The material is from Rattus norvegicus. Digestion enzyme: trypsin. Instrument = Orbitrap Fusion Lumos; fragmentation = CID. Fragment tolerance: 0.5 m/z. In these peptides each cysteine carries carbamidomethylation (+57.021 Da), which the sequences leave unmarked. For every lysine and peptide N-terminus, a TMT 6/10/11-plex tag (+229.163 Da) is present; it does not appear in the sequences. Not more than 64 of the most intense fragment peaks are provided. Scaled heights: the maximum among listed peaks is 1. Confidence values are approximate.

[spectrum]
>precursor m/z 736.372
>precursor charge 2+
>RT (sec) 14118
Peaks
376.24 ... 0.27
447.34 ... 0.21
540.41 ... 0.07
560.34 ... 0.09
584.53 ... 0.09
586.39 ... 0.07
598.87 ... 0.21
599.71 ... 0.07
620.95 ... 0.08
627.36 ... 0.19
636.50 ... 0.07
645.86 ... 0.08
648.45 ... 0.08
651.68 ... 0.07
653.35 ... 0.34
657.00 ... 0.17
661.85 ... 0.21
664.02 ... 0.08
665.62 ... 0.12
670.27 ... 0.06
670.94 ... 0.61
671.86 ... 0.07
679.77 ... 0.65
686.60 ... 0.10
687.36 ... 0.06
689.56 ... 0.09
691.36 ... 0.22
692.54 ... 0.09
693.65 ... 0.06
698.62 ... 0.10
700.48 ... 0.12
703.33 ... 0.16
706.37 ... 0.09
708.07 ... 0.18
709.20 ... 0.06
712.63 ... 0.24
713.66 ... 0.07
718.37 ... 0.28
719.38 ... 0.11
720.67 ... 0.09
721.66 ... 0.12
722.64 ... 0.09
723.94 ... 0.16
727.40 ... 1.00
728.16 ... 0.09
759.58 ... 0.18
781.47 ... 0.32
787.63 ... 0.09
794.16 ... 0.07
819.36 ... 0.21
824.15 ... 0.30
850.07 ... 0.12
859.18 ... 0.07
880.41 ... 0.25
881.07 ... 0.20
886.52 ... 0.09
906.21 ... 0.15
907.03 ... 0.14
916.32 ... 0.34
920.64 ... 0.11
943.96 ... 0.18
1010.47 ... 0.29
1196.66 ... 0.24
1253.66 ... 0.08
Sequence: FYIQGGDWGSL (confidence 0.99)
Chemical formula: C67[13C]4H99N14[15N]O19
Calculated monoisotopic mass: 1470.7346 Da
Cleavage: one end was not made by the enzyme
Residues whose order the peaks leave open: F1-Y2, G5-D7, S10-L11
Fragment matches: 691.36 (y7), 819.36 (y8), 540.41 (b2), 653.35 (b3), 781.47 (b4), 1010.47 (b7), 1196.66 (b8), 1253.66 (b9), 727.40 (prec-H2O^2), 692.54 (y7 isotope)